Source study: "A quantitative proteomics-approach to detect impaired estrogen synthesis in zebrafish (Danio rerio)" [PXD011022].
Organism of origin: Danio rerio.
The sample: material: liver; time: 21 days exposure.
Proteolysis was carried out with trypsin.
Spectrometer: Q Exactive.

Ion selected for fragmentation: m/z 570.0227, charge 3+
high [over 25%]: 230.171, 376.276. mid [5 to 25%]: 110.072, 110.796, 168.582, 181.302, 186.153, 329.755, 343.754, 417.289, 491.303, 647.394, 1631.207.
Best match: [TMT6plex]-K[TMT6plex]VFLDGVDK[TMT6plex], confident, 99%
Protein: ADP/ATP translocase (slc25a5, Q8JHI0)
Protein's organism: Danio rerio
Fragment assignments: 230.171 = cleaved tag, 343.754 = b2++, 376.276 = y1, 417.289 = b3++, 491.303 = y2, 647.394 = y4